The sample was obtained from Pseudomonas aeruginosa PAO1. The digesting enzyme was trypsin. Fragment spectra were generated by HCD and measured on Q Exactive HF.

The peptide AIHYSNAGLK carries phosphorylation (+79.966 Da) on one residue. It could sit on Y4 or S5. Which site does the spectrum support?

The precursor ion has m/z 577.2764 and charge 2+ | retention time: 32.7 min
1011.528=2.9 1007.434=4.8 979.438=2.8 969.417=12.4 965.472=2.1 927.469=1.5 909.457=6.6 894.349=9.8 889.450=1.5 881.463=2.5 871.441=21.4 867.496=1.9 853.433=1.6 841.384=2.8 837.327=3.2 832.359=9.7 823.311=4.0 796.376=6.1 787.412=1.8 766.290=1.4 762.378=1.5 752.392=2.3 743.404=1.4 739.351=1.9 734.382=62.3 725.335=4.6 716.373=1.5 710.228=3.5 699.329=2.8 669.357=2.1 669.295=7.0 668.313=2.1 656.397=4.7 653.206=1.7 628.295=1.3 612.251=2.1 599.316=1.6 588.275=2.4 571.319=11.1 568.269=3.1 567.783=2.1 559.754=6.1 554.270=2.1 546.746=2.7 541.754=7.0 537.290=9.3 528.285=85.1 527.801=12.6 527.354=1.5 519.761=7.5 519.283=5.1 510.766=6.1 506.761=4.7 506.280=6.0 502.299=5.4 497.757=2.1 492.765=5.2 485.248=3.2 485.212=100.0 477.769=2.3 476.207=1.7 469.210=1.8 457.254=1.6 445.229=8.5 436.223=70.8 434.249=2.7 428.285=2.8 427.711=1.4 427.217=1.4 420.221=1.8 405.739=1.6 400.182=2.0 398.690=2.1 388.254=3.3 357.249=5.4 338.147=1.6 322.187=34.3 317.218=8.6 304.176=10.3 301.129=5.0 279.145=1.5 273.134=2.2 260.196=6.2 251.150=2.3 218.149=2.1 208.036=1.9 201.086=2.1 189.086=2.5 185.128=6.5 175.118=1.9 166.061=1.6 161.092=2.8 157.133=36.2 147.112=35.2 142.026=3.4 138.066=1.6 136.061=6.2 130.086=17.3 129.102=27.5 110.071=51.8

The residue carrying it is S5: AIHYS(+79.97)NAGLK. There is a fit between b4 at 485.248 and y6 at 669.295 and S5, and none between b4 at 485.248 and y6 at 669.295 and Y4.

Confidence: 95%
Assignments: Imm-H = 110.071, y1-18 = 129.102, y1-17 = 130.086, y1 = 147.112, a2 = 157.133, b2 = 185.128, int. IH = 251.150, y2 = 260.196, int. HY-28 = 273.134, int. HY = 301.129, b3-18 = 304.176, y3 = 317.218, b3 = 322.187, y4 = 388.254, b8-98(2+) = 398.690, y8-98(2+) = 436.223, a4 = 457.254, y8-18(2+) = 476.207, y8(2+) = 485.212, b4 = 485.248, y9-98(2+) = 492.765, y5 = 502.299, prec-98(2+) = 528.285, y9(2+) = 541.754, b5-98 = 554.270, prec-18(2+) = 568.269, y6-98 = 571.319, b6-98 = 668.313, y6 = 669.295, y7-98 = 734.382, b7-98 = 739.351, b6 = 766.290, b8-98 = 796.376, y7 = 832.359, b7 = 837.327, y8-98 = 871.441, b8 = 894.349, b9-98 = 909.457, y8 = 969.417, a9 = 979.438, b9 = 1007.434